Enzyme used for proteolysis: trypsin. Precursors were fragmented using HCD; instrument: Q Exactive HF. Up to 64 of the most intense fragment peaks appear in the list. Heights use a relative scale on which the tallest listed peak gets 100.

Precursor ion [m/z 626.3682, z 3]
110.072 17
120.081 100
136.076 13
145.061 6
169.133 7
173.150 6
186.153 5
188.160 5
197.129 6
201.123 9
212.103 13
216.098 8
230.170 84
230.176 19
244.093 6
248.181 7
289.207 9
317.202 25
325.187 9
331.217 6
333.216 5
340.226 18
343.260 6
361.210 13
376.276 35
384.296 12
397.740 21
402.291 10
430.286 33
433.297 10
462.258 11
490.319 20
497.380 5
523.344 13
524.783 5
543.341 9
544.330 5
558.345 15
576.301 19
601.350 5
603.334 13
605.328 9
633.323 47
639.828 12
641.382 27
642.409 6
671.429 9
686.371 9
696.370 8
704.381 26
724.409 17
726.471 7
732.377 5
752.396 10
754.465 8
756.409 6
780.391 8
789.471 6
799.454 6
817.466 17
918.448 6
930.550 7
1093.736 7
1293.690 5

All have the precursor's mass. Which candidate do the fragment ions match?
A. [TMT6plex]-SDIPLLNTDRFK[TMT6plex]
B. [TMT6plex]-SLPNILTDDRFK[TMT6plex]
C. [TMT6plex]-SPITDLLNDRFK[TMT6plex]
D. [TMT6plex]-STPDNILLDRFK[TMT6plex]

Which one? B, [TMT6plex]-SLPNILTDDRFK[TMT6plex]. Looking at matched b and y ions, we get 5 for A, 9 for B, 5 for C and 5 for D.

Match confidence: 99%
Peaks accounted for: y1 376.28, y2 523.34, y3 2+ 340.23, y4 2+ 397.74, y10 2+ 724.41, b1 317.20, b2 430.29, b4 641.38, b5 754.47, a1 289.21, a2 402.29, a5 726.47, int(LPN) 325.19, Imm-F 120.08, intact tag 230.17